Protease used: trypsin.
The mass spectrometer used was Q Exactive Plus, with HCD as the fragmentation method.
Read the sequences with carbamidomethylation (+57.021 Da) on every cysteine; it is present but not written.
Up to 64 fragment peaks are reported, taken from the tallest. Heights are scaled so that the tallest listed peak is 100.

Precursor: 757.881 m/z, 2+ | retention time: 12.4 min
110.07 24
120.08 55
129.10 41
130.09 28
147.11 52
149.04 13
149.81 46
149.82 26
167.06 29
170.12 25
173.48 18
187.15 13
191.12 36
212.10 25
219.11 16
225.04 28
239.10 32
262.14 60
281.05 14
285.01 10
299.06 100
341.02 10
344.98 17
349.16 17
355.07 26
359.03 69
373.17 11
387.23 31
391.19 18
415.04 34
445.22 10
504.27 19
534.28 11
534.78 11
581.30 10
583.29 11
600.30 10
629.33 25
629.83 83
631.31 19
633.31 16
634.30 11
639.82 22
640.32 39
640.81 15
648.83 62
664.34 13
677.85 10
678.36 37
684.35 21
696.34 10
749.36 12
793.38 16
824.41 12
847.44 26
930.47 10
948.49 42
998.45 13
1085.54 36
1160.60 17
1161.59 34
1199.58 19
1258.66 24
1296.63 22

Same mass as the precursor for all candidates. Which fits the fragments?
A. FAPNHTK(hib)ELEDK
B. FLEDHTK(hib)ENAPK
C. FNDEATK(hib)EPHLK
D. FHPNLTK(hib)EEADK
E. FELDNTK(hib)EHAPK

Final answer: A, FAPNHTK(hib)ELEDK.

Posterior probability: 90%
Fragment ions: 110.07 immonium H; 120.08 immonium F; 129.10 y1-H2O; 130.09 y1-NH3; 147.11 y1; 191.12 a2; 219.11 b2; 262.14 y2; 349.16 int(PNH); 373.17 y3-H2O; 391.19 y3; 504.27 y4; 534.28 y8-H2O(2+); 534.78 y8-H2O(2+) isotope; 600.30 y9(2+); 633.31 y5; 639.82 y10-H2O(2+); 640.32 y10-NH3(2+); 648.83 y10(2+); 664.34 int(PNHTK(hib)); 684.35 y11(2+); 749.36 precursor-NH3(2+); 793.38 int(PNHTK(hib)E); 847.44 y6; 930.47 y7-H2O; 948.49 y7; 1085.54 y8; 1199.58 y9; 1296.63 y10